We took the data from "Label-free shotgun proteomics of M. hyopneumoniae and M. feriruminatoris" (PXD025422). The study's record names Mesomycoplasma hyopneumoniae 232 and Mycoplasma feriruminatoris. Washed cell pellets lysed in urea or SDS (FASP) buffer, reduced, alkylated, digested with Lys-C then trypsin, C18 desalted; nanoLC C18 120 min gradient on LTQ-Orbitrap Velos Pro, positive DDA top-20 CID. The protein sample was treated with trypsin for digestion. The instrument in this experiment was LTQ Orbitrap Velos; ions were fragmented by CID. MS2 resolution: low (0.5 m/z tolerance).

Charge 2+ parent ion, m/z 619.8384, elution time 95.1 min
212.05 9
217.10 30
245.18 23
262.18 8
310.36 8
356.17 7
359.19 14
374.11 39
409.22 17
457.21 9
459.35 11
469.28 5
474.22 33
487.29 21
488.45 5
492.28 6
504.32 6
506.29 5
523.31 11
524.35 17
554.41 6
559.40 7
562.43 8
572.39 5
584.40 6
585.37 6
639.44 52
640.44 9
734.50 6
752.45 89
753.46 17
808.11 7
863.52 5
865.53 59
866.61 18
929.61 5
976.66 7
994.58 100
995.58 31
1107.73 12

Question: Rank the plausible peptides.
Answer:
1) MLEILDTLYK, 0.99

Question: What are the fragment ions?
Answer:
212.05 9 unknown
217.10 30 a(2)+
245.18 23 b(2)+
262.18 8 unknown
310.36 8 y(2)+
356.17 7 b(3)-H2O+
359.19 14 unknown
374.11 39 b(3)+
409.22 17 unknown
457.21 9 unknown
459.35 11 a(4)+
469.28 5 b(4)-H2O+
474.22 33 unknown
487.29 21 b(4)+
488.45 5 b(4)+ isotope
492.28 6 unknown
504.32 6 unknown
506.29 5 y(4)-H2O+
523.31 11 unknown
524.35 17 y(4)+
554.41 6 y(9)++
559.40 7 unknown
562.43 8 unknown
572.39 5 a(5)+
584.40 6 unknown
585.37 6 unknown
639.44 52 y(5)+
640.44 9 y(5)+ isotope
734.50 6 y(6)-H2O+
752.45 89 y(6)+
753.46 17 y(6)+ isotope
808.11 7 unknown
863.52 5 unknown
865.53 59 y(7)+
866.61 18 y(7)+ isotope
929.61 5 b(8)+
976.66 7 y(8)-H2O+
994.58 100 y(8)+
995.58 31 y(8)+ isotope
1107.73 12 y(9)+